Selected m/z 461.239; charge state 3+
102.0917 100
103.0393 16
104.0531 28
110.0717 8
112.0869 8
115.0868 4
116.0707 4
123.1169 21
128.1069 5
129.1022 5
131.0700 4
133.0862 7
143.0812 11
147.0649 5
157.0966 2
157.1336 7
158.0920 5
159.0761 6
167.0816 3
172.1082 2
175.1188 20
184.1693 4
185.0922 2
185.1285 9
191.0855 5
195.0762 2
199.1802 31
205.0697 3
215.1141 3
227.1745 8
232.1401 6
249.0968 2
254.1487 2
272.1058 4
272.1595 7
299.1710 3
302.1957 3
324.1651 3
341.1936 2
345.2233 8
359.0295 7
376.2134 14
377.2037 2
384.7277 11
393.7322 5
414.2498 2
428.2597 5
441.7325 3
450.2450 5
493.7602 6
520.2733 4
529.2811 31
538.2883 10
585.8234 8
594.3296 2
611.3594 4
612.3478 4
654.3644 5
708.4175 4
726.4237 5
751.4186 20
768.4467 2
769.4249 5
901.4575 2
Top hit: ILASMPSRT[+79.9663]IGR
Probability: 0.45
Not ruled out: ILAS[+79.9663]MPSRTIGR - 0.30; ILASMPS[+79.9663]RTIGR - 0.20
Localization is not certain.
Protein: Transmembrane channel-like protein 6 (TMC6, Q7Z403); Protein positions: 81-92
Peak assignments, taking the likeliest candidate: y(1) +R (175.1188); y(2) +G (232.1401); y(3) +I (345.2233); b(2) +IL (227.1745); y(1)-NH3 (158.0920); y(2)-NH3 (215.1141); y(4)-H3PO4 (428.2597); y(7)-H3PO4 (768.4467); y(7)-H3PO4++ (384.7277); y(8)-H3PO4++ (450.2450); y(9)-H3PO4++ (493.7602); y(10)-H3PO4++ (529.2811); y(11)-H3PO4++ (585.8234); a(2) (199.1802); int(LAS-H2O) (254.1487); int(LAS) (272.1595); int(PSR) (341.1936); imm(M) (104.0531); imm(R-NH3) (112.0869)

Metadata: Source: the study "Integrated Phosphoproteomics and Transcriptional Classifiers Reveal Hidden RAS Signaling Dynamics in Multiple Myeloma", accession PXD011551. This one is from Homo sapiens. The sample: health: multiple myeloma; strain: MM.1S; extract: phosphopeptide enrichment (Fe3+-IMAC). Proteins were cut into peptides with trypsin. MS/MS on Q Exactive Plus, fragmentation by HCD.